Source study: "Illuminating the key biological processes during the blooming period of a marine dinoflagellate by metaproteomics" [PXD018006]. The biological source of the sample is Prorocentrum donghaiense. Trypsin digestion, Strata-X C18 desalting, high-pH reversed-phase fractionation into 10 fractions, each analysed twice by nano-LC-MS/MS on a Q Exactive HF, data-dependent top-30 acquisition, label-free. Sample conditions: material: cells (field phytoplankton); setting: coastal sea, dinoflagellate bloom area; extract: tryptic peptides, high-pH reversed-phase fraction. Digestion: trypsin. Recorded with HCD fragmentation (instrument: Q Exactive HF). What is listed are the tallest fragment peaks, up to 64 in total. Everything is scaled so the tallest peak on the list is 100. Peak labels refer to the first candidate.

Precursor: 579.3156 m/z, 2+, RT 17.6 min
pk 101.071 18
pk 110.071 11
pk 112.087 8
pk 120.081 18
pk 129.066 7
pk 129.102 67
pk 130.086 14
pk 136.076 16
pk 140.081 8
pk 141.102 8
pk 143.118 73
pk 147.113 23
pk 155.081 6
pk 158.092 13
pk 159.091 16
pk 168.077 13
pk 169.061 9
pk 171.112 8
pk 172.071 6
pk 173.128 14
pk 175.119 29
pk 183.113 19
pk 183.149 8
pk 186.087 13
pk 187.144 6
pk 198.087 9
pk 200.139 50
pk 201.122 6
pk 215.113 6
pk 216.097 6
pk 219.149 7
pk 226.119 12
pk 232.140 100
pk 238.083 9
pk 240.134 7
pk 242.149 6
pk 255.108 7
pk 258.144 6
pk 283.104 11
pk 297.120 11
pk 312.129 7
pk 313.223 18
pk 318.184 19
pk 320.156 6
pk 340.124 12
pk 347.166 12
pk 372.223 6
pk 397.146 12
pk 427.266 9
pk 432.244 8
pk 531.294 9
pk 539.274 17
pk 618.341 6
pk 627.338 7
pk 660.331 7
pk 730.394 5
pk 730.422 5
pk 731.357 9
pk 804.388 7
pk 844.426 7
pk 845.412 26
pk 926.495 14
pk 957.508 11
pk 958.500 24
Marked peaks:
232.140  y2+
200.139  b2+
175.119  y1+
845.412  y8+
958.500  y9+
183.113  b2-NH3+
313.223  b3+
926.495  b9+
158.092  y1-NH3+
347.166  y3+
531.294  y5+
427.266  b4+
112.087  imm(R-NH3)
627.338  b6+
660.331  y6+
215.113  y2-NH3+
Putative peptide: AKLNAELAN[Deamidated]GR
P(correct): 99%
Modifications: deamidation on N9
Calculated monoisotopic mass: 1156.6200 Da
Precursor error: -2.9 ppm
Matched intensity: 37%
Backbone bonds with an ion: 8 of 10
Neutral mass: 1156.617 Da
Order taken from the database: A1-K2, L7-A8